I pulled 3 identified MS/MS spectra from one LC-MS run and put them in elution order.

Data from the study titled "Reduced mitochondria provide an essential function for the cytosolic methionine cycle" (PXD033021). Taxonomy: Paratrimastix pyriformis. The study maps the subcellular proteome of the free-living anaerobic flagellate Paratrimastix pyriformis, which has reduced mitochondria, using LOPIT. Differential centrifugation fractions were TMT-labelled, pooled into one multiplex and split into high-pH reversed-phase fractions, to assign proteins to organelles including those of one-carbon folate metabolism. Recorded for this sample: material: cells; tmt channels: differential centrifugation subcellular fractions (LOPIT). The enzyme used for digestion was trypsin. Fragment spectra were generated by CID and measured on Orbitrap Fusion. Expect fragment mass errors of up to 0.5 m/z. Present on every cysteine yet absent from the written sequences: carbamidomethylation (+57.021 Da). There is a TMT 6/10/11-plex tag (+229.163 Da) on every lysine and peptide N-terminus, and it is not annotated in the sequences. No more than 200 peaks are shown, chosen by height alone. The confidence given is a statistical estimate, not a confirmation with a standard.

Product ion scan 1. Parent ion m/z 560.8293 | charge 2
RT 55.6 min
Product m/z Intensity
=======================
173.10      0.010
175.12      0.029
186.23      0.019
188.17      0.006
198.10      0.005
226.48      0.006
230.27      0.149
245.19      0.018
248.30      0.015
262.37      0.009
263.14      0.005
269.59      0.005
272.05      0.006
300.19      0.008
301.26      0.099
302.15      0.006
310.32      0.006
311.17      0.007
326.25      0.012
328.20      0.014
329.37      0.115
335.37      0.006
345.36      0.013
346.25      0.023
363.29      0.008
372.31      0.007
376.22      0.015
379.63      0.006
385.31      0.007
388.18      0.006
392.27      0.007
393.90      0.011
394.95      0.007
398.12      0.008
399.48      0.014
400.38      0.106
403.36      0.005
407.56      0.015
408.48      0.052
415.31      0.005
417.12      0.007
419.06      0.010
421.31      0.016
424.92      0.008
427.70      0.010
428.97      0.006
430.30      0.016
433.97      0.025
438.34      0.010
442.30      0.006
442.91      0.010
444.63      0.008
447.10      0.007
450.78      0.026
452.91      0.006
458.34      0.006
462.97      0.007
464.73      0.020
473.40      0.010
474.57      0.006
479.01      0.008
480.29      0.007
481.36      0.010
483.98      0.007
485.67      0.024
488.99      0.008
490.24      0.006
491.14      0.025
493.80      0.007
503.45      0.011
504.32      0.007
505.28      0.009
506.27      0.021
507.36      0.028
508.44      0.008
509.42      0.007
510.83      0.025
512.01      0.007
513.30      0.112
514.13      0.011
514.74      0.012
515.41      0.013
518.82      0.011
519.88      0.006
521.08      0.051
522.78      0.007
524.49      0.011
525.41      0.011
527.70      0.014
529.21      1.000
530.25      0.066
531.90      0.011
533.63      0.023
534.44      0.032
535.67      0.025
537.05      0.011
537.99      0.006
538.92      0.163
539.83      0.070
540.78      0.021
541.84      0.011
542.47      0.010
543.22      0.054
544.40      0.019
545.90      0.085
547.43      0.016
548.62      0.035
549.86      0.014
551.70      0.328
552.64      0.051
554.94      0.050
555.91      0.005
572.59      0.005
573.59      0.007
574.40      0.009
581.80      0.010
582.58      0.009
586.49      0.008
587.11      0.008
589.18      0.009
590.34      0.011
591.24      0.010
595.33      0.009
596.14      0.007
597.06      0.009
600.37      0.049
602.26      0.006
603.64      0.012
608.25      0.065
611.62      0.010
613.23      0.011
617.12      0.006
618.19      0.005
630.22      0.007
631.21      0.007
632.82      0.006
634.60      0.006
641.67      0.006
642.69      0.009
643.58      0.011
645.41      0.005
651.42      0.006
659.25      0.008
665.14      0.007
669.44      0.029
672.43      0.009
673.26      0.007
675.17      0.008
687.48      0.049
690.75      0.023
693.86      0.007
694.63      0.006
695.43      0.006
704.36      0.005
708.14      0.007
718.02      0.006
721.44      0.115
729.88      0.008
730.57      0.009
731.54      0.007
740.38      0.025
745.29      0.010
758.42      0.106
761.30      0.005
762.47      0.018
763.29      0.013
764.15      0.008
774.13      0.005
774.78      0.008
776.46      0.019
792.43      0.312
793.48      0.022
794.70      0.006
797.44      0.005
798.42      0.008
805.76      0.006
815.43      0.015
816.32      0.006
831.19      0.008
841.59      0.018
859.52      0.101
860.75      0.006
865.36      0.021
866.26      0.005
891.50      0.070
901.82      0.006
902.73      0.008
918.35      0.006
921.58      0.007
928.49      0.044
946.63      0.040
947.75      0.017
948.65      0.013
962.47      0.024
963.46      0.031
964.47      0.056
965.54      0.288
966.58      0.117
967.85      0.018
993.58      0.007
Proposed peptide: VALSSATSR, 99%
Marked peaks:
175.12  y1
608.25  y6
721.44  y7
792.43  y8
329.37  b1
400.38  b2
513.30  b3
600.37  b4
687.48  b5
758.42  b6
859.52  b7
946.63  b8
346.25  y3-NH3
669.44  b5-H2O
740.38  b6-H2O
928.49  b8-H2O
301.26  a1
551.70  p-H2O^2+
514.13  b3 iso1
793.48  y8 iso1
947.75  b8 iso1

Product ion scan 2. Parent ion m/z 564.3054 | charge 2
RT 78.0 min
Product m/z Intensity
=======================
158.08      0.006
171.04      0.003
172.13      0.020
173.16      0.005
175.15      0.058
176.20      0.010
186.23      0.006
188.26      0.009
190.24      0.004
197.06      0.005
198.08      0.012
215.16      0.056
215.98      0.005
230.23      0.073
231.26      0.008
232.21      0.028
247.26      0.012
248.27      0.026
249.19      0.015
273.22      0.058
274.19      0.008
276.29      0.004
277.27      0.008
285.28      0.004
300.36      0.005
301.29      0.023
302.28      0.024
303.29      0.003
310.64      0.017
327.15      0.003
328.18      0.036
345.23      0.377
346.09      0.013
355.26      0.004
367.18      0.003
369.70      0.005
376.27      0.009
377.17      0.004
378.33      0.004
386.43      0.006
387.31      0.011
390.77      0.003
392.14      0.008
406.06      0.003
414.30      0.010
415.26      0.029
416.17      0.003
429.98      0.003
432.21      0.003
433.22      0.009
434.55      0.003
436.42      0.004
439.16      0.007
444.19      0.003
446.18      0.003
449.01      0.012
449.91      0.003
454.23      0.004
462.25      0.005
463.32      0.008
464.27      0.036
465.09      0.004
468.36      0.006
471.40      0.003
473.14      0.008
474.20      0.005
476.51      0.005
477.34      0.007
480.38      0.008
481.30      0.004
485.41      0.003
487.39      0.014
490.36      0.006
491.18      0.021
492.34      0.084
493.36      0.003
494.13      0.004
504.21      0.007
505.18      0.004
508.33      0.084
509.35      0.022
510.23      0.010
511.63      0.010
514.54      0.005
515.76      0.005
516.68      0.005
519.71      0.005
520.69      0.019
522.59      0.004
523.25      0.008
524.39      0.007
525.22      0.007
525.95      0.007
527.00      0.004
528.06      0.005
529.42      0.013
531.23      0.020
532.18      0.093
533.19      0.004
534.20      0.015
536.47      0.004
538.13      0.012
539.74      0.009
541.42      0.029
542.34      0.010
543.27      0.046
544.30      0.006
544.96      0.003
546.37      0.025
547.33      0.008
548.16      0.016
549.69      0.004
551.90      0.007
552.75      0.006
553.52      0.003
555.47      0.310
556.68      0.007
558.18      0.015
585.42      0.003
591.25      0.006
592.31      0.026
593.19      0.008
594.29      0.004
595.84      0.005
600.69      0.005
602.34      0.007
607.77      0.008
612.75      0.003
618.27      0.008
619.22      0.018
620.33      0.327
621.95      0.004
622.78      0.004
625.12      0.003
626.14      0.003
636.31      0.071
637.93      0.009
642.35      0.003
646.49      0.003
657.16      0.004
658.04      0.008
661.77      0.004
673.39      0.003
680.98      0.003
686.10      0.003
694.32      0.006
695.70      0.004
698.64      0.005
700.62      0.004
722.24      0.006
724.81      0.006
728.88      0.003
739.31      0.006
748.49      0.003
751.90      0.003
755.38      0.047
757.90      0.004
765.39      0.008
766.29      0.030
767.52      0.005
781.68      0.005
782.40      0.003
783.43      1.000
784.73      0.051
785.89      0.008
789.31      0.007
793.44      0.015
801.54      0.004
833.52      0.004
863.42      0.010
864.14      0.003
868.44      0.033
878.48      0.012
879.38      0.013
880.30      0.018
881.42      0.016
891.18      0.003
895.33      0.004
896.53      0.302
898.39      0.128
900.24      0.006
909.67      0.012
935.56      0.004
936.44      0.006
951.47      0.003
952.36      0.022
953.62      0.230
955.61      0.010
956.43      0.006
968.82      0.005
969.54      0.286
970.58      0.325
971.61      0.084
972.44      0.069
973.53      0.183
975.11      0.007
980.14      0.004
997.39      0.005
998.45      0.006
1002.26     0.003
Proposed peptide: DFQYIGR, 99%
Marked peaks:
175.15  y1
232.21  y2
508.33  y4
636.31  y5
783.43  y6
492.34  b2
620.33  b3
896.53  b5
953.62  b6
215.16  y2-NH3
328.18  y3-NH3
464.27  a2
592.31  a3
755.38  a4
868.44  a5
345.23  y3 or b1
555.47  p-H2O^2+
493.36  b2 iso1
509.35  y4 iso1

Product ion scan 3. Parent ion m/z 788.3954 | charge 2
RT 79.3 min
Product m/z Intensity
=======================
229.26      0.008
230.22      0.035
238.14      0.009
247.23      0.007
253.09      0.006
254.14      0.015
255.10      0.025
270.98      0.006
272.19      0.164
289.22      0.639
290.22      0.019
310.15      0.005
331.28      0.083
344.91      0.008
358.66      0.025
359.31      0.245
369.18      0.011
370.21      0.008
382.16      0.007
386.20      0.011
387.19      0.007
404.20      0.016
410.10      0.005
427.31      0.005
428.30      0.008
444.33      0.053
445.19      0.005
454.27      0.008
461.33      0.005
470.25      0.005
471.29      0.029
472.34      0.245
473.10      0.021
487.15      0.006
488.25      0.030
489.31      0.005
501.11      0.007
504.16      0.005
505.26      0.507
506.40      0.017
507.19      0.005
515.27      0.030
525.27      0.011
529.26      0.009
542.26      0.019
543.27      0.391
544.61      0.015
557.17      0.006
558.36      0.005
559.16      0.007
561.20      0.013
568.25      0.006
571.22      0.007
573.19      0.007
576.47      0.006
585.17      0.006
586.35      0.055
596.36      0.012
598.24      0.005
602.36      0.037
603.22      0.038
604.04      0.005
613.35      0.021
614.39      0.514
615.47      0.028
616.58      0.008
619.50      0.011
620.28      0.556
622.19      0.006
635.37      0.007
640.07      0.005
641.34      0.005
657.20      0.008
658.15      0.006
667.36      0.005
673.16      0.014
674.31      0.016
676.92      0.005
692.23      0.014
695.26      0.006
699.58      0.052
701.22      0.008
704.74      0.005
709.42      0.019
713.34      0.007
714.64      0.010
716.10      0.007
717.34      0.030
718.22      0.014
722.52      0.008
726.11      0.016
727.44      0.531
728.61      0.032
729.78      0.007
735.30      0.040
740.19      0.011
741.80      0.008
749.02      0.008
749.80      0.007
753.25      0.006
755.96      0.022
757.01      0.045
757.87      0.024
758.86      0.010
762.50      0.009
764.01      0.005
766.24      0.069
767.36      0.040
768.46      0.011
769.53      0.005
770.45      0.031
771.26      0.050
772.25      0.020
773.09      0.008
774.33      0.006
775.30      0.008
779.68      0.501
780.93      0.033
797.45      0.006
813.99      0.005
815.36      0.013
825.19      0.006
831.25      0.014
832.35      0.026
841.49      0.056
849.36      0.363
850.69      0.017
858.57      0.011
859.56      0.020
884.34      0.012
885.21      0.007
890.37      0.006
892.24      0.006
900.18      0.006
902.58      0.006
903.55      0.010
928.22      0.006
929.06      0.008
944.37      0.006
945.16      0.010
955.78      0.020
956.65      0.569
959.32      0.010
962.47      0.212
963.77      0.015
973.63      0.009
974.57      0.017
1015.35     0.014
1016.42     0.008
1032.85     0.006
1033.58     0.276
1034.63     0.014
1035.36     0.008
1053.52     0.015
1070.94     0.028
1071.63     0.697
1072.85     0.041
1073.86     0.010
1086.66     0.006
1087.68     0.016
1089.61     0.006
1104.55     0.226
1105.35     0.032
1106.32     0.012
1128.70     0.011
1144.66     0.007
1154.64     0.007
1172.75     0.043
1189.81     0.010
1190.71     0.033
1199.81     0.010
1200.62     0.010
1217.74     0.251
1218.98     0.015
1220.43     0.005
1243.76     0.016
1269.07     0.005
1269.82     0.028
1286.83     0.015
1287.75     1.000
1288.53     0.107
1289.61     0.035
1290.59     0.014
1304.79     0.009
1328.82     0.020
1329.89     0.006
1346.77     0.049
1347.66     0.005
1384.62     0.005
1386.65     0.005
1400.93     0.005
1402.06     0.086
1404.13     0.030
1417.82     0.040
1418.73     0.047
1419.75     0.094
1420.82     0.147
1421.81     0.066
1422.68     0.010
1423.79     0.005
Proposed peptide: ELAALGGDDTDNR, 99%
Marked peaks:
289.22  y2
505.26  y4
620.28  y5
735.30  y6
849.36  y8
962.47  y9
1033.58  y10
1104.55  y11
1217.74  y12
359.31  b1
472.34  b2
543.27  b3
614.39  b4
727.44  b5
841.49  b7
956.65  b8
1071.63  b9
1172.75  b10
1287.75  b11
272.19  y2-NH3
488.25  y4-NH3
602.36  y5-H2O
603.22  y5-NH3
717.34  y6-H2O
832.35  y8-NH3
331.28  a1
444.33  a2
586.35  a4
699.58  a5
779.68  p-H2O^2+
489.31  y4-NH3 iso1
506.40  y4 iso1
604.04  y5-NH3 iso1
615.47  b4 iso1
718.22  y6-H2O iso1
728.61  b5 iso1
1034.63  y10 iso1
1105.35  y11 iso1